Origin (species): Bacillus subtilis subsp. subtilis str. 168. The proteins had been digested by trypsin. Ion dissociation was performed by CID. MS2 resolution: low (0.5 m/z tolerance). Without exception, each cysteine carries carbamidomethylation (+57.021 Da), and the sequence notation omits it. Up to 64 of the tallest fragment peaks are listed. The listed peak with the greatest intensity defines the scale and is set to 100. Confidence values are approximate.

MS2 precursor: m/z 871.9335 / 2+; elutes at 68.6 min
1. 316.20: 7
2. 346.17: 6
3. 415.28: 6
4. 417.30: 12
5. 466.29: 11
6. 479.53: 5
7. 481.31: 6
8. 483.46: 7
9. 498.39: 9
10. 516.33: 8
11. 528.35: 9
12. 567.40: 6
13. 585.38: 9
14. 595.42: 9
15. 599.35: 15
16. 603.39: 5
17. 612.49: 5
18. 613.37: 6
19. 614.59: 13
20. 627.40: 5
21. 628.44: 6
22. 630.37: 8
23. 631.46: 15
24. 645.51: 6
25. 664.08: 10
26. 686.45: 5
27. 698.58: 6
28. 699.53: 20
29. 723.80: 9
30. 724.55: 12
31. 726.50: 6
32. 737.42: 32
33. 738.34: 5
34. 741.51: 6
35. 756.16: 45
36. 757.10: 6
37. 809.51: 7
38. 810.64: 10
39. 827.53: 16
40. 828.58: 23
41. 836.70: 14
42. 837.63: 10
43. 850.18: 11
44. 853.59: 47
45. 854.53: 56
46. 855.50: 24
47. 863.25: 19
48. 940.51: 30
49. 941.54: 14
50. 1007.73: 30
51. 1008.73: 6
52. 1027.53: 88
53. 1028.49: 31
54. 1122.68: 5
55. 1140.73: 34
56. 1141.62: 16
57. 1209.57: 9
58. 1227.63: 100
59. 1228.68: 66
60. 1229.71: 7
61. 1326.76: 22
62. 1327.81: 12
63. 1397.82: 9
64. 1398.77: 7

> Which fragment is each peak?
  346.17 b3
  417.30 b4
  466.29 y3
  498.39 b5-H2O
  516.33 b5
  585.38 b6-H2O
  595.42 y4
  603.39 b6
  614.59 y10^2+
  664.08 y11^2+
  698.58 b7-H2O
  699.53 y12^2+
  724.55 y5
  756.16 y13^2+
  853.59 y6
  863.25 prec-H2O^2+
  940.51 y7
  941.54 y7 isotope
  1027.53 y8
  1028.49 y8 isotope
  1122.68 y9-H2O
  1140.73 y9
  1141.62 y9 isotope
  1209.57 y10-H2O
  1227.63 y10
  1228.68 y10 isotope
  1326.76 y11
  1327.81 y11 isotope
  1397.82 y12
  1398.77 y12 isotope

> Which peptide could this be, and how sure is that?
TMLAVSLSSEEEYKR
Certainty: 99%